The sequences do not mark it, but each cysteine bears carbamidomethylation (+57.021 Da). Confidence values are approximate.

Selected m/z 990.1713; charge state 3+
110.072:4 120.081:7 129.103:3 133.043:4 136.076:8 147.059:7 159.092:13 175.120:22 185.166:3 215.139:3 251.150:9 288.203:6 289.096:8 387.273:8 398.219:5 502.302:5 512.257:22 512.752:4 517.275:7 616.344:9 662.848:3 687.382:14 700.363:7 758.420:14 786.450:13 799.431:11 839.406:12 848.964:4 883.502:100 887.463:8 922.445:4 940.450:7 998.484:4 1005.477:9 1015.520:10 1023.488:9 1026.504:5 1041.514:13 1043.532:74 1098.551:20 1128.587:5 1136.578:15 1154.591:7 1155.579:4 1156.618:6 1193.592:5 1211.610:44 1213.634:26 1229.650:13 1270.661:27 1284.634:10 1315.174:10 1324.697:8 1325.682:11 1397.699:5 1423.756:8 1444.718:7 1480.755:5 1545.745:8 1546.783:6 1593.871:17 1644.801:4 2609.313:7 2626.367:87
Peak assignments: none made
First choice: no confident match
Observed mass: 2967.492 Da

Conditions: Species: Trypanosoma brucei. Sample details: material: cells; time: bloodstream form. Enzymatic digestion was performed using trypsin. Acquisition was done on Q Exactive. Peaks come from MaxQuant's processed lists, in which most multiply charged fragments are given as 1+.